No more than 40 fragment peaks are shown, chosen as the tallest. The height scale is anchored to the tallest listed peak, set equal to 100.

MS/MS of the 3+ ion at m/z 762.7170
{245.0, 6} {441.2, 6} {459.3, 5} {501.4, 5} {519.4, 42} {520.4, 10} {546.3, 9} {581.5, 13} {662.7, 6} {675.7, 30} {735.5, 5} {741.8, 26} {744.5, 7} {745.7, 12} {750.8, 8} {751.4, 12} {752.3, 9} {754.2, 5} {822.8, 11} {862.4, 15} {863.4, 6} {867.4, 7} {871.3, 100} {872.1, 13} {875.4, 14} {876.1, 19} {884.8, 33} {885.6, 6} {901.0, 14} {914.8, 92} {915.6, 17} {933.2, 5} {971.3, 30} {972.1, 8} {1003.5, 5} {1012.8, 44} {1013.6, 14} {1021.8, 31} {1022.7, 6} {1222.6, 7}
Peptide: M[Oxidation]PTLSPPPQSLMKPMDFPQK
ID confidence: very likely, 90%
Close rivals: n/a
Modifications: oxidation on M1
Theoretical neutral mass: 2285.1258 Da
Error: +1.5 ppm
Share of listed intensity explained: 64%
Observed mass: 2285.129 Da
Order not fixed by the main ion series: M1-P2, P7-K13, P14-D16, F17-K20
Interpreted peaks:
{245.0, 6}[b2] {441.2, 6}[b4-H2O] {459.3, 5}[b4] {501.4, 5}[y4-H2O] {519.4, 42}[y4] {520.4, 10}[y4 M+1] {546.3, 9}[b5] {581.5, 13}[?] {662.7, 6}[?] {675.7, 30}[?] {735.5, 5}[?] {741.8, 26}[?] {744.5, 7}[?] {745.7, 12}[?] {750.8, 8}[?] {751.4, 12}[?] {752.3, 9}[?] {754.2, 5}[?] {822.8, 11}[y14++] {862.4, 15}[y7] {863.4, 6}[y7 M+1] {867.4, 7}[?] {871.3, 100}[y15++] {872.1, 13}[?] {875.4, 14}[b16-H2O++] {876.1, 19}[?] {884.8, 33}[b16++] {885.6, 6}[?] {901.0, 14}[?] {914.8, 92}[y16++] {915.6, 17}[?] {933.2, 5}[?] {971.3, 30}[y17++] {972.1, 8}[?] {1003.5, 5}[?] {1012.8, 44}[y18-H2O++] {1013.6, 14}[?] {1021.8, 31}[y18++] {1022.7, 6}[?] {1222.6, 7}[?]

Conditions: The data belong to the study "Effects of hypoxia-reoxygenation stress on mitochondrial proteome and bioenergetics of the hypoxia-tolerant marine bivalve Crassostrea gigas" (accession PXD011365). Sample: Magallana gigas. The study asks how hypoxia-reoxygenation stress changes mitochondrial function and the mitochondrial proteome and phosphoproteome of the hypoxia-tolerant Pacific oyster. Gill mitochondria from oysters exposed to normoxia (control), 24 h hypoxia, or hypoxia followed by 1 h reoxygenation were analysed. Total mitochondrial proteome (n=3 per condition) and phosphoprotein-enriched fractions (n=5 per condition) were measured. The sample: material: gill mitochondria. Digestion of the proteins employed trypsin. Tandem mass spectra were obtained by CID. The fragment scans are low resolution (about ±0.5 m/z).